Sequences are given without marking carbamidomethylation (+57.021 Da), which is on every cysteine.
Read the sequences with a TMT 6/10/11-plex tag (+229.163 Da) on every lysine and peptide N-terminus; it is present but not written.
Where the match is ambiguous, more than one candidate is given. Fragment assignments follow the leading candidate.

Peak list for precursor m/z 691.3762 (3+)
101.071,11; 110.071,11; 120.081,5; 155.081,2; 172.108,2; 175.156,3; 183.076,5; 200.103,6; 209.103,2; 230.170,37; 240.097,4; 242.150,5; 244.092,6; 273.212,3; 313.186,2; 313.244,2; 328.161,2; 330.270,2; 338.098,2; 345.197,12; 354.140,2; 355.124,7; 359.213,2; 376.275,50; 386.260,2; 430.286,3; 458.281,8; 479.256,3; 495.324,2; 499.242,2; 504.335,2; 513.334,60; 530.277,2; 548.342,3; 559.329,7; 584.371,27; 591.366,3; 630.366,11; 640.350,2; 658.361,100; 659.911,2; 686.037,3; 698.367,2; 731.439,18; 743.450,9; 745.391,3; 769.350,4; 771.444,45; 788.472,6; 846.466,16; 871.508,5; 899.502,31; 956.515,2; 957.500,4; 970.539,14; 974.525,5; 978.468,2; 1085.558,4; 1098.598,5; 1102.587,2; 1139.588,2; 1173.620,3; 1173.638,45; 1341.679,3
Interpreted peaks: 101.071 [Q immonium], 110.071 [H immonium], 120.081 [F immonium], 172.108 [int QA-CO], 200.103 [int QA], 209.103 [int AH], 230.170 [whole tag], 242.150 [int LQ], 244.092 [int QD], 313.186 [int ALQ], 328.161 [int QAQ], 345.197 [b1], 376.275 [y1], 430.286 [a2], 458.281 [b2], 479.256 [y6-NH3++], 495.324 [y2-H2O], 513.334 [y2], 559.329 [a3], 584.371 [y3], 630.366 [a4], 640.350 [b4-H2O], 658.361 [b4], 731.439 [y4], 743.450 [a5], 771.444 [b5], 846.466 [y5], 871.508 [a6], 899.502 [b6], 956.515 [y6-H2O], 957.500 [y6-NH3], 970.539 [b7], 974.525 [y6], 1085.558 [y7-NH3], 1098.598 [b8], 1102.587 [y7], 1173.620 [y8], 1341.679 [b10]
Possible sequences:
1. DLEALQAQQDFAHK	high, 99%
Mods: only the fixed ones
Elemental formula: C86[13C]8H148N22[15N]2O28
Precursor error: -1.7 ppm
Intensity explained: 82%
Bonds covered: 12 of 13
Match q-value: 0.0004
Protein's organism: Mus musculus
Observed mass: 2071.107 Da
Order taken from the database: E3-A4

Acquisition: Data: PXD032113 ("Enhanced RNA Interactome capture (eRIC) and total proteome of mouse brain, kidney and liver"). Organism(s): Mus musculus. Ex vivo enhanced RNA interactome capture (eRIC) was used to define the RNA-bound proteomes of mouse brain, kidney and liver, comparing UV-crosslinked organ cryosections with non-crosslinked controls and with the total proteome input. Conditions of this sample: strain: C57BL/6J; genotype: wild type. The digestion used trypsin. Instrument for these spectra: Orbitrap Fusion Lumos.